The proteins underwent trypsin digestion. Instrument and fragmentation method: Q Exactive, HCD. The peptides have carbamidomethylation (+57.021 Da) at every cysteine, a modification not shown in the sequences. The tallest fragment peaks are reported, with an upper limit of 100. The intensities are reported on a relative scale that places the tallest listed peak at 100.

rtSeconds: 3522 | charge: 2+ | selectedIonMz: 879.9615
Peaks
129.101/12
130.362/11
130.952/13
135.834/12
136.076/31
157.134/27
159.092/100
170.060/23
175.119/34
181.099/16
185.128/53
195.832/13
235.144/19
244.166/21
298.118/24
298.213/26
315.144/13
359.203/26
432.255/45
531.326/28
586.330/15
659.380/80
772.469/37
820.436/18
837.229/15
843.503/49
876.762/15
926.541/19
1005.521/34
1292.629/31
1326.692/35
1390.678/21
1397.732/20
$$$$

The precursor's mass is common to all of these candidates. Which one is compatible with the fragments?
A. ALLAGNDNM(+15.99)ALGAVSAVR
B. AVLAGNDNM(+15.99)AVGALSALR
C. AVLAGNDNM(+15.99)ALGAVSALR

Answer A: ALLAGNDNM(+15.99)ALGAVSAVR. Matches (b and y ions) = 9 for A, 1 for B and 1 for C.

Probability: 0.99
What each peak is: a2 at 157.13, y1 at 175.12, b2 at 185.13, b3 at 298.21, y4 at 432.26, y5 at 531.33, y7 at 659.38, y8 at 772.47, y9 at 843.50, y10-CH4SO at 926.54, y14 at 1390.68